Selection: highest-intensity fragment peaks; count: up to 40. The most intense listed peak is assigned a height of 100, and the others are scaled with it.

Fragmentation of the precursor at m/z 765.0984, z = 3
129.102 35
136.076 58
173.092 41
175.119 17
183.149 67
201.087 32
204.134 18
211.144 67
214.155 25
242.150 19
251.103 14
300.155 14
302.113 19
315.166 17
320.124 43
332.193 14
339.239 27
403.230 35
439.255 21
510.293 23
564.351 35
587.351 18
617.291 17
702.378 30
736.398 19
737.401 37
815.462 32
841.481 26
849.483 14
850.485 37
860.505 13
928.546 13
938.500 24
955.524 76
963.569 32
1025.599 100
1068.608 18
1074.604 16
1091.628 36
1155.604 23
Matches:
1. AEPLKPLYENIPLIDAIAQGK	99%
Formula: C106H173N25O31
Mass error: +0.2 ppm
Intensity explained: 47%
Bonds covered: 10 of 20
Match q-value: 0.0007
Observed mass: 2292.273 Da
Residues the ladder does not order: A1-E2, P3-N10, A16-I17, G20-K21
Marked peaks:
129.102 35 y1-H2O
136.076 58 immonium Y
173.092 41 a2
175.119 17 ?
183.149 67 ?
201.087 32 b2
204.134 18 y2
211.144 67 ?
214.155 25 ?
242.150 19 ?
251.103 14 ?
300.155 14 internal IDA
302.113 19 ?
315.166 17 y3-NH3
320.124 43 ?
332.193 14 y3
339.239 27 internal PLK
403.230 35 y4
439.255 21 internal PLID
510.293 23 internal PLIDA
564.351 35 ?
587.351 18 y6
617.291 17 internal PLYEN
702.378 30 y7
736.398 19 ?
737.401 37 ?
815.462 32 y8
841.481 26 ?
849.483 14 ?
850.485 37 ?
860.505 13 ?
928.546 13 y9
938.500 24 ?
955.524 76 ?
963.569 32 ?
1025.599 100 y10
1068.608 18 ?
1074.604 16 ?
1091.628 36 ?
1155.604 23 b10

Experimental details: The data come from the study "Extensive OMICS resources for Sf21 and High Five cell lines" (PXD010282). Species listed for the study: Spodoptera frugiperda and Trichoplusia ni. Proteolysis was carried out with trypsin. These are deconvoluted peaks, so an ion of higher charge, the precursor included, can appear at its 1+ m/z.